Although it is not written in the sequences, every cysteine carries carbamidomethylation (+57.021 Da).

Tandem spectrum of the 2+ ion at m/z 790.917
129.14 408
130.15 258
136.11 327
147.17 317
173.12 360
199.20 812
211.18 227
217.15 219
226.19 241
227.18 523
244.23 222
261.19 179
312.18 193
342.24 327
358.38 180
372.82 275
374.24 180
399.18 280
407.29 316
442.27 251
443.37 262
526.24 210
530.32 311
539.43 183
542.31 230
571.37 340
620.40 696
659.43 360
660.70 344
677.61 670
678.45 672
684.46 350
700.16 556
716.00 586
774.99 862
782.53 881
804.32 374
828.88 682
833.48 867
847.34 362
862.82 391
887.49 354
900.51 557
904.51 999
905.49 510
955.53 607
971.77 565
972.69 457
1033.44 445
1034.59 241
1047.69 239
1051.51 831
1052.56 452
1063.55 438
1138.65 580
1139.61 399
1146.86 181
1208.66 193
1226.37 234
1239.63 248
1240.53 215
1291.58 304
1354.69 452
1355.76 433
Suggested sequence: LLDTSFASSERLNK
Est. probability: 99%
Chemical formula: C68H113N19O24
Share of listed intensity explained: 39%
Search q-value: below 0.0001
From protein: Protein bassoon (Bsn, O88737)
Taxon: Mus musculus
Fragment ions:
ion	m/z
y(1)	147.17
y(2)	261.19
y(3)	374.24
y(5)	659.43
y(7)	833.48
y(8)	904.51
y(9)++	526.24
y(10)	1138.65
y(11)	1239.63
y(11)++	620.40
y(12)	1354.69
b(2)	227.18
b(3)	342.24
b(4)	443.37
y(1)-H2O	129.14
y(2)-NH3	244.23
a(2)	199.20
y(4) or b(5)	530.32
y(9) or b(10)	1051.51
y(8) isotope	905.49
y(10) isotope	1139.61
y(11) isotope	1240.53
y(12) isotope	1355.76

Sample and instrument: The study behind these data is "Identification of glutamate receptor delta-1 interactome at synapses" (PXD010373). In terms of species, the sample is from Mus musculus. The sample: strain: Swiss; material: brain synaptic membrane fraction; time: postnatal day 15; extract: immunoprecipitation, on-bead tryptic digest. The digestion used trypsin. The peptide ions were fragmented by HCD; the mass spectrometer was Orbitrap Fusion Lumos. The fragment scans are low resolution (about ±0.5 m/z).